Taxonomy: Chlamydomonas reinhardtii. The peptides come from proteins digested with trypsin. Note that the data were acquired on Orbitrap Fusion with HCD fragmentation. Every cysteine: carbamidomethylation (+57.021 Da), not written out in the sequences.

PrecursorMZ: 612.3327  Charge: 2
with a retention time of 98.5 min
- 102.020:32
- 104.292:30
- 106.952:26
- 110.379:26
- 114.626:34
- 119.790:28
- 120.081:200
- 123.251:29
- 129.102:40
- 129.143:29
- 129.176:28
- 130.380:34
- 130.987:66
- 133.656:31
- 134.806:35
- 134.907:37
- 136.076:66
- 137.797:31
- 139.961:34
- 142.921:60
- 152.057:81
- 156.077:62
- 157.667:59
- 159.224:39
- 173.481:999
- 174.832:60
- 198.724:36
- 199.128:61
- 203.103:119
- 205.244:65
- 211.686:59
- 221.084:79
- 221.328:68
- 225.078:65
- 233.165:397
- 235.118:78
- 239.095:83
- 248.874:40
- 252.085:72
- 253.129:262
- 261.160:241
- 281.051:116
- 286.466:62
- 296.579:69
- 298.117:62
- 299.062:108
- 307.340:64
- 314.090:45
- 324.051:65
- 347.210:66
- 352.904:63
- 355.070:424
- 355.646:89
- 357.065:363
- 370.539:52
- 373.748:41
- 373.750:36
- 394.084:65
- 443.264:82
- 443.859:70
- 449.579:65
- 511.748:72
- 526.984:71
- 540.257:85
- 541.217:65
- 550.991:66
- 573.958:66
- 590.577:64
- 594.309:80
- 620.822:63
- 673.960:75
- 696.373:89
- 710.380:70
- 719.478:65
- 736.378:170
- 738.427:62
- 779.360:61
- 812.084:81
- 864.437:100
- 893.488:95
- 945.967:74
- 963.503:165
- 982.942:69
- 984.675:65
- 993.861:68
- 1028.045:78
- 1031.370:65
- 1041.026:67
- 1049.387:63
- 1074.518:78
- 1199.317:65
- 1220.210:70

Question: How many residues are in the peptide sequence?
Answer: 11 residues in total.

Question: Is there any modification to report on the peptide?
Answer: No.

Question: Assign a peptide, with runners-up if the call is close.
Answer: LFVGAPVWTPH, 0.99

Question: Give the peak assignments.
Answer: a2 233.165 | y2 253.129 | b2 261.160 | F immonium 120.081 | y6 736.378 | y9 963.503 | y8 864.437 | y4 540.257 | y2-H2O 235.118 | y1 156.077

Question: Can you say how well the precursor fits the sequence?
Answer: By calculation the m/z is 612.3322, which means an error of +0.8 ppm.

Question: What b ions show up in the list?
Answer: b2.

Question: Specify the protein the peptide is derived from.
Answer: Acireductone dioxygenase (CHLRE_12g542850v5, A8IY04), residues 170 to 180.